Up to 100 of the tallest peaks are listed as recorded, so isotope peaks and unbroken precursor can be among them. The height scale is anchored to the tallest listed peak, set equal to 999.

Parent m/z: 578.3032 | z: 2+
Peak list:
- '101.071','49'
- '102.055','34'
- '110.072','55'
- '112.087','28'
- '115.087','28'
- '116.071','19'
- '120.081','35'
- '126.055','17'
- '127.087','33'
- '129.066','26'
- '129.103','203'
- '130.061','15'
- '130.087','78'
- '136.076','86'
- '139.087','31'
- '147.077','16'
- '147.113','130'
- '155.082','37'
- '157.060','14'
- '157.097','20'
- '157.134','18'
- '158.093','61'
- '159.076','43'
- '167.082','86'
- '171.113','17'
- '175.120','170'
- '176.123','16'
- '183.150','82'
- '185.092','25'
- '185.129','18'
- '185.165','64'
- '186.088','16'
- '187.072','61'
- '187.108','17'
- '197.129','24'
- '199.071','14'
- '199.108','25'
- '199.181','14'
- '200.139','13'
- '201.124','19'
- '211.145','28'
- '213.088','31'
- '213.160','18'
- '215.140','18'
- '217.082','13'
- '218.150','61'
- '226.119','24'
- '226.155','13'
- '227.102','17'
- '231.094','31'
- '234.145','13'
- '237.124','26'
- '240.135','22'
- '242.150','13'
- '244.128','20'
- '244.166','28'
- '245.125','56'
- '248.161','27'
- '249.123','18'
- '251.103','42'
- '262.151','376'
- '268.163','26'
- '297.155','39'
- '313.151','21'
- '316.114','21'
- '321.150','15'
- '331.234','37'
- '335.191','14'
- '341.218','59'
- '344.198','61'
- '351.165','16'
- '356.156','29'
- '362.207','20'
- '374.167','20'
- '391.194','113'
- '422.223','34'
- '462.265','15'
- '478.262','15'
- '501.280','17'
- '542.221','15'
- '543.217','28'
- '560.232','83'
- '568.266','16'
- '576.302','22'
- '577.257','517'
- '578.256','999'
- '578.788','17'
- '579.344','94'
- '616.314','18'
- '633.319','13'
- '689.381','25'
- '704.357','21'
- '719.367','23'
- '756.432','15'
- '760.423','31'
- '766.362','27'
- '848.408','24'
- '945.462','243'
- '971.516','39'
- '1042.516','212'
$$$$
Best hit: LPPEQESLSR (prob. 99%)
Theoretical neutral mass: 1154.5932 Da; Error: -1.1 ppm; Intensity explained: 25%; Species: Homo sapiens; Order not shown by the fragments: Q5-E6, S7-L8
Ions assigned:
262.15 → y2
945.46 → y8
1042.52 → y9
175.12 → y1
183.15 → a2
158.09 → y1-NH3
245.13 → y2-NH3
101.07 → imm. Q
102.06 → imm. E
211.15 → b2
112.09 → imm. R-NH3
848.41 → y7
719.37 → y6
176.12 → y1 13C
462.27 → y4

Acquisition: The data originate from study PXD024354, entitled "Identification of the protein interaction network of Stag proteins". The sample originates from Homo sapiens. Proteolysis: trypsin. Acquisition instrument: Q Exactive. The software merged each recognised isotope cluster into one peak at charge 1.